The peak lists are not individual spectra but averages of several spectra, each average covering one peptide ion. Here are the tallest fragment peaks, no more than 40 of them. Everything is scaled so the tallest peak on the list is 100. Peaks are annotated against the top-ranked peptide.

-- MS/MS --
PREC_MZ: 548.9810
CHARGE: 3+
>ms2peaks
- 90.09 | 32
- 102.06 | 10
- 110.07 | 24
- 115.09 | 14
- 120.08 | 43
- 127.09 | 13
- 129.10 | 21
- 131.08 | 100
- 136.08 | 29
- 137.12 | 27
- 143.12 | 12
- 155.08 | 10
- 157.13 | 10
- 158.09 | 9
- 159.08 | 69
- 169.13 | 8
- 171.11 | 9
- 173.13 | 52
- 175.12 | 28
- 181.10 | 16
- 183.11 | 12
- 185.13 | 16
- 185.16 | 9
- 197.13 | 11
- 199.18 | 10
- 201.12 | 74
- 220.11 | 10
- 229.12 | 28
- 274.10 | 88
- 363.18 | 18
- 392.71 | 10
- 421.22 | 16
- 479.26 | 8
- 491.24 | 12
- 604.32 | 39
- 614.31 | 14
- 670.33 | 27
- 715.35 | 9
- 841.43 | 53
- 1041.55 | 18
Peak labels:
102.06,E immonium
185.13,y1
201.12,a2
229.12,b2
Call: VEALEIEVAELK[Label:13C(6)15N(2)]QR[Label:13C(6)15N(4)] (60%)

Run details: Taxonomy: Escherichia coli. Fragmentation technique: HCD.